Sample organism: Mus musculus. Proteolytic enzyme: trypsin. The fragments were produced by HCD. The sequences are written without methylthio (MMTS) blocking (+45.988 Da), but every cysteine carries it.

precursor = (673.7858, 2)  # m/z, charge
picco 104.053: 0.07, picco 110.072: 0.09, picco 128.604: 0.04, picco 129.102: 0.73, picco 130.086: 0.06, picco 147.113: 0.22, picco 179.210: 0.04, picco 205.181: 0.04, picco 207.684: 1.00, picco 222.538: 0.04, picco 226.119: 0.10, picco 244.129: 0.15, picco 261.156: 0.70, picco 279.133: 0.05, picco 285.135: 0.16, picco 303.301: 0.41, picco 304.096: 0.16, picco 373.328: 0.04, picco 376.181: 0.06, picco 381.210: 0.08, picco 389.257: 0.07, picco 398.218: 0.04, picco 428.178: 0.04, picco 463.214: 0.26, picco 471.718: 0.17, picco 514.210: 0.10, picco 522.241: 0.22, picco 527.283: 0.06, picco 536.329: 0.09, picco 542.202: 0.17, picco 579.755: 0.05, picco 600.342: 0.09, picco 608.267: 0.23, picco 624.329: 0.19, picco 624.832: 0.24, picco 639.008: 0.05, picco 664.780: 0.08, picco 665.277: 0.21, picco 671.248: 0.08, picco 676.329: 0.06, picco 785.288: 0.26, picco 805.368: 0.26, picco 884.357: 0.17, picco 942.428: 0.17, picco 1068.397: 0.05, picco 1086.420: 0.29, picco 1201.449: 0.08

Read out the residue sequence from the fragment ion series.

Neutral precursor mass: 1345.557 Da, from m/z 673.7858 at charge 2+.

y series, read from the C-terminus, starting from water plus a proton (19.018):
y1 147.113: +128.095 = K
y2 261.156: +114.043 = N
y3 376.181: +115.025 = D
y4 463.214: +87.033 = S
y6 676.329: +213.115 = tentatively G + R, or N + V, order unknown
y7 805.368: +129.039 = a mass that would fit E
y8 942.428: +137.060 = H
Delta mass, final y ion to intact peptide (MH+): 404.14 = a gap, not read here

b fragments, read from the N-terminus, starting with one proton (1.007):
b? 304.096: +303.089 = a gap, not read here
b? 542.202: +238.106 = tentatively H + T, order unknown
b? 671.248: +129.046 = a mass that would fit E
b? 785.288: +114.040 = N
b? 884.357: +99.069 = V
b? 1086.420: +202.063 = tentatively A + M, or D + S, order unknown
From the last b ion to the whole peptide (MH+ - H2O): 242.13 = tentatively E + L/I, or K + N, order unknown

b 304.096 plus y 942.428 differs from the neutral mass plus two protons by 101.05 = T

These singly charged ions give only part of the sequence: <303.089>TH<129.046>NVSDNK.

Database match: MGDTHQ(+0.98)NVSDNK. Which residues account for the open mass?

MGD accounts for the 303.089 gap (calc. 303.089).
Q(+0.98) accounts for the 129.046 gap (calc. 129.043).
Total: 1345.557 Da calculated, 1345.557 Da from the precursor.

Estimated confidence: confident
What each peak is: imm. M (104.05); imm. H (110.07); y1-H2O (129.10); y1-NH3 (130.09); y1 (147.11); y2-NH3 (244.13); y2 (261.16); b3 (304.10); y3 (376.18); y4 (463.21); y8 2+ (471.72); a5 (514.21); y9 2+ (522.24); b5 (542.20); y10 2+ (579.76); y11 2+ (608.27); p-H2O 2+ (664.78); p-NH3 2+ (665.28); b6 (671.25); y6 (676.33); b7 (785.29); y7 (805.37); b8 (884.36); y8 (942.43); b10-H2O (1068.40); b10 (1086.42)